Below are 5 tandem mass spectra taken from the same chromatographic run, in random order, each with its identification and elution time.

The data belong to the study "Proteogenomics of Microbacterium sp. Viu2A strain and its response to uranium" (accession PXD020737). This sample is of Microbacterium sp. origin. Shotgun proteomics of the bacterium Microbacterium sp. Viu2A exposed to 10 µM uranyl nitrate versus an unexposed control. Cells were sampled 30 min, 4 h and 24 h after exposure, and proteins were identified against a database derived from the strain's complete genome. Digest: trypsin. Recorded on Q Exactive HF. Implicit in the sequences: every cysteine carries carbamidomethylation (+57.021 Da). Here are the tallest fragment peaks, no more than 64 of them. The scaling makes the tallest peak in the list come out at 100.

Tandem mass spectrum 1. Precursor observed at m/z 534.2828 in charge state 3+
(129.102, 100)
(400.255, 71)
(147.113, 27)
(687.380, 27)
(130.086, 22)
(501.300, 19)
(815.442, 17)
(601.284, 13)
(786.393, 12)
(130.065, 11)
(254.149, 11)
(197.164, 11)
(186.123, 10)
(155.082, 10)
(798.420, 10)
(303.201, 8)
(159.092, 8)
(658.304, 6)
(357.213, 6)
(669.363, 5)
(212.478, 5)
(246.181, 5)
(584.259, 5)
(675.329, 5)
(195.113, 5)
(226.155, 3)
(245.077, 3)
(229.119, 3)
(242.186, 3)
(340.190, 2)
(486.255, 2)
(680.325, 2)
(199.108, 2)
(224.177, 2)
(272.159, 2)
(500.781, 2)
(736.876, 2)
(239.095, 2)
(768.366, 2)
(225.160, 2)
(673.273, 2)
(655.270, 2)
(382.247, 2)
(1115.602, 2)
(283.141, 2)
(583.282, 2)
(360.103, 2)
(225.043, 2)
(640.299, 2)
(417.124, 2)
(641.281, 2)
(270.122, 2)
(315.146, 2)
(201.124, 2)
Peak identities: y(1)-H2O 129.102; y(1)-NH3 130.086; y(1) 147.113; internal PG 155.082; immonium W 159.092; internal GK 186.123; internal TP 199.108; internal LD-CO 201.124; b(2)-H2O 224.177; b(2)-NH3 225.160; internal LD 229.119; b(2) 242.186; internal DE 245.077; y(2) 246.181; internal PGV 254.149; y(3) 303.201; internal QW 315.146; b(3)-NH3 340.190; b(3) 357.213; internal DED 360.103; y(4)-H2O 382.247; y(4) 400.255; internal DEDG 417.124; b(4) 486.255; y(9)^2+ 500.781; y(5) 501.300; b(5)-NH3 584.259; b(5) 601.284; b(6)-H2O 640.299; b(6)-NH3 641.281; b(6) 658.304; y(6)-H2O 669.363; y(12)^2+ 680.325; y(6) 687.380; y(13)^2+ 736.876; b(7) 786.393; y(7)-NH3 798.420; y(7) 815.442
Match: KLDEDGKQWTPGVK [0.99]
RT (min): 35.3

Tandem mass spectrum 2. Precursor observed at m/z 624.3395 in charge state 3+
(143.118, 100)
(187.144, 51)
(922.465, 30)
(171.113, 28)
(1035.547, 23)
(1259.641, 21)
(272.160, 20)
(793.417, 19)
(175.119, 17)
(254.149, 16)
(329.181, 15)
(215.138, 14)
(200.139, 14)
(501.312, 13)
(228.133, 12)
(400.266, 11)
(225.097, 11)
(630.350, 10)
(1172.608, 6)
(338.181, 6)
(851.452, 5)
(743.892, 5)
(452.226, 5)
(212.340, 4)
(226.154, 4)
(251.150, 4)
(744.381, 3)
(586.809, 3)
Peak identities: a(2) 143.118; b(2) 171.113; y(1) 175.119; internal IT-CO 187.144; internal IN-CO 200.139; internal IT 215.138; internal SH 225.097; internal PK 226.154; internal IN 228.133; internal HI 251.150; b(3)-H2O 254.149; b(3) 272.160; internal TIN 329.181; internal ISH 338.181; y(3) 400.266; internal NISH 452.226; y(4) 501.312; y(9)^2+ 586.809; y(5) 630.350; y(12)^2+ 743.892; y(6) 793.417; y(7) 922.465; y(8) 1035.547; y(9) 1172.608; y(10) 1259.641
Match: GITINISHIEYETPKR [0.99]
RT (min): 64.4

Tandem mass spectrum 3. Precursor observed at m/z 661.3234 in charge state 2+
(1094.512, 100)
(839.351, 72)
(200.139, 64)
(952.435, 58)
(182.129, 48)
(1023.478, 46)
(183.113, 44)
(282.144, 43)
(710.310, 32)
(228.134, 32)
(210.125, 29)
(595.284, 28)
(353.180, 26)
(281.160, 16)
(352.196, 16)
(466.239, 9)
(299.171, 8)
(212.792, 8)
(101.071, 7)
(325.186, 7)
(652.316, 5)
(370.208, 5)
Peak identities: a(1) 101.071; a(2) 200.139; b(2)-H2O 210.125; b(2) 228.134; b(3)-H2O 281.160; b(3)-NH3 282.144; b(3) 299.171; b(4)-H2O 352.196; b(4)-NH3 353.180; b(4) 370.208; y(4) 466.239; y(5) 595.284; parent-H2O^2+ 652.316; y(6) 710.310; y(7) 839.351; y(8) 952.435; y(9) 1023.478; y(10) 1094.512
Match: QVAAIEDEYAGR [0.99]
RT (min): 47.0

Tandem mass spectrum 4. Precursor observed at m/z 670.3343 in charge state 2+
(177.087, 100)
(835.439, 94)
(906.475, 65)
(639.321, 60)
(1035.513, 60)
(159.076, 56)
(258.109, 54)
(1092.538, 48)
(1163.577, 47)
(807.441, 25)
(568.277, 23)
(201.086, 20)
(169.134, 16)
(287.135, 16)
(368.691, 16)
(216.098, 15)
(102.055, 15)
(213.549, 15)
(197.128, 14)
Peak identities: immonium E 102.055; y(2)-H2O 159.076; internal PV-CO 169.134; y(2) 177.087; internal PV 197.128; internal EA 201.086; internal GAS 216.098; internal AEG 258.109; y(4)-H2O 287.135; b(7)^2+ 368.691; b(5) 568.277; b(6) 639.321; a(8) 807.441; b(8) 835.439; b(9) 906.475; b(10) 1035.513; b(11) 1092.538; b(12) 1163.577
Match: APRNEAPVAEGASA [0.99]
RT (min): 22.7

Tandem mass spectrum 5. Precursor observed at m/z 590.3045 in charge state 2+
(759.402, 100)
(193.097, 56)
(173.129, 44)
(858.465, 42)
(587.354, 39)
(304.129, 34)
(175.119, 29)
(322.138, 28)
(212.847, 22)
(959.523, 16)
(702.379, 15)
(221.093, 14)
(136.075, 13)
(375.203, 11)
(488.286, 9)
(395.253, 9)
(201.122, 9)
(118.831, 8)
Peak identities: immonium Y 136.075; internal TV-CO 173.129; y(1) 175.119; a(2) 193.097; internal TV 201.122; b(2) 221.093; b(3)-H2O 304.129; b(3) 322.138; y(3) 375.203; y(4) 488.286; y(5) 587.354; y(6) 702.379; y(7) 759.402; y(8) 858.465; y(9) 959.523
Match: GYTVGDVLAER [0.99]
RT (min): 69.8